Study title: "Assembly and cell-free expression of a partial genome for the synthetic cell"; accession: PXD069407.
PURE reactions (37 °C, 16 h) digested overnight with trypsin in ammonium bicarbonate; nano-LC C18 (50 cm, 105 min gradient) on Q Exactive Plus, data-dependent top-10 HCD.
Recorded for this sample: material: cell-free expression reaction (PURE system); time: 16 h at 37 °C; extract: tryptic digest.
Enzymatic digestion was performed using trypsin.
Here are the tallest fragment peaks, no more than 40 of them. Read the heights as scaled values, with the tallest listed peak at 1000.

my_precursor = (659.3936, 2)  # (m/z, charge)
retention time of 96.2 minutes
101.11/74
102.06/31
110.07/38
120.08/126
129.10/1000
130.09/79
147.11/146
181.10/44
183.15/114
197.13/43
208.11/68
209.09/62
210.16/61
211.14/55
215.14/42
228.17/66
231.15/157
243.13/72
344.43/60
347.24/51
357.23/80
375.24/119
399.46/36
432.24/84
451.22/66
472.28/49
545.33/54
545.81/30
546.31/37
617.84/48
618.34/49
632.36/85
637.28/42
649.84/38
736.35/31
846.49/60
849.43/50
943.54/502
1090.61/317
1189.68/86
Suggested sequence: KVFPTLSLGLDK
Confidence in the match: near certain, 99%
Modifications: none
Molecular formula: C62H104N14O17
Calculated mass: 1316.7704 Da
Precursor error: +1.7 ppm
Matched intensity: 74%
Bonds covered: 8 of 11
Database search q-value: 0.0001
Assignments:
101.11/74 a(1)
102.06/31 ?
110.07/38 ?
120.08/126 imm(F)
129.10/1000 y(1)-H2O
130.09/79 y(1)-NH3
147.11/146 y(1)
181.10/44 ?
183.15/114 ?
197.13/43 TL-H2O internal
208.11/68 ?
209.09/62 ?
210.16/61 b(2)-H2O
211.14/55 b(2)-NH3
215.14/42 TL internal
228.17/66 b(2)
231.15/157 ?
243.13/72 ?
344.43/60 ?
347.24/51 a(3)
357.23/80 b(3)-H2O
375.24/119 b(3)
399.46/36 ?
432.24/84 y(4)
451.22/66 ?
472.28/49 ?
545.33/54 y(5)
545.81/30 y(10)++
546.31/37 ?
617.84/48 ?
618.34/49 ?
632.36/85 y(6)
637.28/42 ?
649.84/38 ?
736.35/31 ?
846.49/60 y(8)
849.43/50 ?
943.54/502 y(9)
1090.61/317 y(10)
1189.68/86 y(11)